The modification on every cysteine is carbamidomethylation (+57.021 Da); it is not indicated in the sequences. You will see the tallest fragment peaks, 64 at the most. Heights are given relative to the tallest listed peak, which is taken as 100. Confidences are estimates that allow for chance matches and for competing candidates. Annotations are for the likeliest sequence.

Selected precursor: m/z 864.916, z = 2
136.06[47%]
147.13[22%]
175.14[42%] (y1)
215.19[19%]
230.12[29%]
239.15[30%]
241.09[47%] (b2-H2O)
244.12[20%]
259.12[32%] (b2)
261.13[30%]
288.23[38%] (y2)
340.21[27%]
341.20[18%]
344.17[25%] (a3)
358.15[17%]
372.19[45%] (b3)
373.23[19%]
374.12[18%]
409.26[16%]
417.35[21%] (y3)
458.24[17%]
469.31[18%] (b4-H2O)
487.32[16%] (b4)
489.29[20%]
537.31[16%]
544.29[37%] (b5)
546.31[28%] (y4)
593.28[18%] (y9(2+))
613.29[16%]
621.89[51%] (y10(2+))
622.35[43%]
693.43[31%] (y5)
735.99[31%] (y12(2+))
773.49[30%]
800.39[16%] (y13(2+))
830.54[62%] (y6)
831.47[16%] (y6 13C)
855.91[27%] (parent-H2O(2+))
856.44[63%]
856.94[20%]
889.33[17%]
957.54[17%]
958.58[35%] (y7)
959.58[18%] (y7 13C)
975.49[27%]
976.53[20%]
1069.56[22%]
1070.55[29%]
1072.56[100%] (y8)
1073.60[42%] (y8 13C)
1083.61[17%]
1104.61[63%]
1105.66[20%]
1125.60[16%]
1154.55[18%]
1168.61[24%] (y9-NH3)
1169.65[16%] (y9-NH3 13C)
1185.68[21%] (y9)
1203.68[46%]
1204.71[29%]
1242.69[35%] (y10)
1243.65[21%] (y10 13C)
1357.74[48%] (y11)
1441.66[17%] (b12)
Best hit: [Acetyl]-SELDGINQHFEELR
How sure: firm
Other candidates: n/a
Bonds covered: 13 of 13; Organism: Nitrosopumilus maritimus

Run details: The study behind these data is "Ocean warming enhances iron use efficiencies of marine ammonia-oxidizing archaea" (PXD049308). The origin of the sample is Nitrosopumilus maritimus SCM1. Experimental condition: strain: SCM1; material: whole cells; medium: trace metal clean medium with 1 mM ammonia. The enzyme used for digestion was trypsin. Instrument = Orbitrap Fusion. Fragment tolerance: 0.5 m/z.